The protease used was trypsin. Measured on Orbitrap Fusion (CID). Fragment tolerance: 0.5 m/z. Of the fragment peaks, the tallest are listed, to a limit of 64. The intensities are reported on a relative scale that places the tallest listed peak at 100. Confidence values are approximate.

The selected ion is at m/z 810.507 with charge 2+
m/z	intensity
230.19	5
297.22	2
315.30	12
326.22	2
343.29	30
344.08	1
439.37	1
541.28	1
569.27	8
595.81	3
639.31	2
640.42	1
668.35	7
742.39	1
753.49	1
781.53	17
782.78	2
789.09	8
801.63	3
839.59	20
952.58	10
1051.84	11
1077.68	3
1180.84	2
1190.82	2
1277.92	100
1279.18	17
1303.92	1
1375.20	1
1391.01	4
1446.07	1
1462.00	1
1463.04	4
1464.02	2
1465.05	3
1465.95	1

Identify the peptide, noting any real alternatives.
[TMT6plex]-LPEVLPAQILAAR, 0.99

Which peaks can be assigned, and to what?
y12 1277.92
b1 343.29
y8 839.59
b5 781.53
a1 315.30
y10 1051.84
y9 952.58
b3 569.27
b4 668.35
parent-H2O++ 801.63
b8 1077.68
b9 1190.82
y11 1180.84
b10 1303.92

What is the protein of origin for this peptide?
Radial spoke head protein 4 A (PAPYR_10039, A0ABQ8U6T1), residues 460 to 472.

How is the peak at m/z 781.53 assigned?
m/z: 781.53 | Ion: b5 | Description: the first 5 residues (LPEVL), charge 1+

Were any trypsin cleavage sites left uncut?
No site was missed.

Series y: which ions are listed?
y8, y9, y10, y11 and y12.